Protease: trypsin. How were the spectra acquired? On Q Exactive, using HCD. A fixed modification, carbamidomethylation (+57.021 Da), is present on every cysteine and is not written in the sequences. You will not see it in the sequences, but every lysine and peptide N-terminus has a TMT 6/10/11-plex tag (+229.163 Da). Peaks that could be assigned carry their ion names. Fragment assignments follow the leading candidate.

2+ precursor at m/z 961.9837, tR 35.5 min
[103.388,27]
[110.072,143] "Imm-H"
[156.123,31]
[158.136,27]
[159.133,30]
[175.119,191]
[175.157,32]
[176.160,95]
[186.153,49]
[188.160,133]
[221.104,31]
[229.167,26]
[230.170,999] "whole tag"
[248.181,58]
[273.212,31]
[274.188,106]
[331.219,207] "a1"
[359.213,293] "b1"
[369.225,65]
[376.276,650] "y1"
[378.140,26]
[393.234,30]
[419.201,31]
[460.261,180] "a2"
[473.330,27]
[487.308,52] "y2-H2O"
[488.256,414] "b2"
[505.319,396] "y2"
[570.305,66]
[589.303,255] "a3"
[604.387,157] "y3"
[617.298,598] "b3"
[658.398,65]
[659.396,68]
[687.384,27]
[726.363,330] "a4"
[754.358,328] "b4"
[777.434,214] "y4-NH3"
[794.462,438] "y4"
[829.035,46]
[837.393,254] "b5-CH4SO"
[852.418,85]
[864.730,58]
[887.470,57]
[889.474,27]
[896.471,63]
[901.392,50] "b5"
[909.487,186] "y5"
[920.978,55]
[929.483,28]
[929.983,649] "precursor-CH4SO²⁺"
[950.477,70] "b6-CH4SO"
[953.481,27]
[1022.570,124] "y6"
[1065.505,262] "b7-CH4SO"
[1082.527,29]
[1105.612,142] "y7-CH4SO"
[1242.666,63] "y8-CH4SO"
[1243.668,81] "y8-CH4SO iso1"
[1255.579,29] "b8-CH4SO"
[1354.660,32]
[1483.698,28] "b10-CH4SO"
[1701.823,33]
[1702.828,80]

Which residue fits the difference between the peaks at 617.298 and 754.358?
Difference 137.060, in line with histidine (H) (residue mass 137.059).

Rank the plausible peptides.
EEEHM(+15.99)IDW(+3.99)VEK (strong)

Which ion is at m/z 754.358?
Assignment for m/z 754.358: b4, i.e. the first 4 residues (EEEH), charge 1+.